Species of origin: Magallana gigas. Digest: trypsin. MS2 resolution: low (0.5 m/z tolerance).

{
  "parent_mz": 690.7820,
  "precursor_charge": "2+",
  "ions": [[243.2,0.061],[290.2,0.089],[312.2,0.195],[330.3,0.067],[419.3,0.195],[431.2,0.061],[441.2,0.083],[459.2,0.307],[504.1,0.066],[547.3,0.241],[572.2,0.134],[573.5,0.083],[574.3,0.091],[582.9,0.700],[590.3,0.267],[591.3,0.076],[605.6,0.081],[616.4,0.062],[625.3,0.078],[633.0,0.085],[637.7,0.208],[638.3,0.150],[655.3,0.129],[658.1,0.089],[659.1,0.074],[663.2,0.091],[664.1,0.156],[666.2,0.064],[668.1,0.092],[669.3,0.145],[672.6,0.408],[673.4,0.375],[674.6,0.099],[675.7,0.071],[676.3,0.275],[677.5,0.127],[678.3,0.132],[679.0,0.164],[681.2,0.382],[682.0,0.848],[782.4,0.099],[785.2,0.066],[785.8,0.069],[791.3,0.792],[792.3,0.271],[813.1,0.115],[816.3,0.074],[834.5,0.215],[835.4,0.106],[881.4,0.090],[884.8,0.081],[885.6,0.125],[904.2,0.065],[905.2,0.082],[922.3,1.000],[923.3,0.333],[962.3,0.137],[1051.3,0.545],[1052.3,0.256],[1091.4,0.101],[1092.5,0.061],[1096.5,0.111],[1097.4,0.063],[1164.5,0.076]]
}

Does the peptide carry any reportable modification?
None.

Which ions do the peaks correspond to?
y2 at 290.2; b3-H2O at 312.2; b3 at 330.3; y3 at 419.3; a4 at 431.2; b4-H2O at 441.2; b4 at 459.2; y4 at 547.3; b5-H2O at 572.2; y9^2 at 582.9; b5 at 590.3; b5 M+1 at 591.3; y5 at 676.3; y5 M+1 at 677.5; p-H2O^2 at 682.0; y6 at 791.3; y6 M+1 at 792.3; b7-H2O at 816.3; b7 at 834.5; b7 M+1 at 835.4; y7-H2O at 904.2; y7 at 922.3; y7 M+1 at 923.3; b8 at 962.3; y8 at 1051.3; y8 M+1 at 1052.3; b9 at 1091.4; b9 M+1 at 1092.5; y9 at 1164.5

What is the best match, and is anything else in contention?
DTLEMDEQEDR - 99%